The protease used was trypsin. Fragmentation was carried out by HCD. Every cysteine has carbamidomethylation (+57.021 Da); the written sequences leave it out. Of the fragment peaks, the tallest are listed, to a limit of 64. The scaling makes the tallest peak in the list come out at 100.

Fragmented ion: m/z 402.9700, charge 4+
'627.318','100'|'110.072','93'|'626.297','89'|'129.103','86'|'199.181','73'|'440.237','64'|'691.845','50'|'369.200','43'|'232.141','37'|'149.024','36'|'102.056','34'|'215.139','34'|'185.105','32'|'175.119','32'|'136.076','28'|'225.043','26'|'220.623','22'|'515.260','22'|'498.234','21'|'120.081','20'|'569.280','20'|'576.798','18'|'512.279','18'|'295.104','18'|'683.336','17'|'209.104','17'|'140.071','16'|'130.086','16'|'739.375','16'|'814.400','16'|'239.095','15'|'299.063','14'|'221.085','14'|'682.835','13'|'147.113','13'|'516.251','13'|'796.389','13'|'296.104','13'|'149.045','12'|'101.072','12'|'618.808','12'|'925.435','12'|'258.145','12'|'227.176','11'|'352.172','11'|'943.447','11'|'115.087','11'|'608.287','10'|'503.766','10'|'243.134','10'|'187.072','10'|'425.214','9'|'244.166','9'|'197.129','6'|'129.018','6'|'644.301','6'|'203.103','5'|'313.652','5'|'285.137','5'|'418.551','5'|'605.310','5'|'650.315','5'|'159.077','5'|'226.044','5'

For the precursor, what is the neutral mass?
Neutral mass: 1607.851 Da; formula: (m/z − 1.00728) × 4.

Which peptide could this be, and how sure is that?
- LLETERQLGEAHGR (strong)

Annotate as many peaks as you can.
101.072 is imm. Q | 102.056 is imm. E | 110.072 is imm. H | 159.077 is int GE-CO | 175.119 is y1 | 185.105 is y3(2+) | 187.072 is int GE | 199.181 is a2 | 209.104 is int AH | 215.139 is int LE-CO | 220.623 is y4(2+) | 227.176 is b2 | 232.141 is y2 | 243.134 is int LE | 313.652 is y6(2+) | 352.172 is y3-NH3 | 369.200 is y3 | 418.551 is y11(3+) | 440.237 is y4 | 503.766 is y9-NH3(2+) | 512.279 is y9(2+) | 515.260 is int TERQ | 569.280 is y5 | 576.798 is y10(2+) | 608.287 is y6-H2O | 618.808 is y11-NH3(2+) | 626.297 is y6 | 627.318 is y11(2+) | 682.835 is y12-H2O(2+) | 683.336 is y12-NH3(2+) | 691.845 is y12(2+)

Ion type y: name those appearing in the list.
y1, y2, y3, y4, y5, y6, y9, y10, y11 and y12.

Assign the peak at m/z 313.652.
The peak at m/z 313.652 is y6(2+): the last 6 residues (GEAHGR), charge 2+.

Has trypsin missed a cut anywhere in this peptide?
1 (after R6).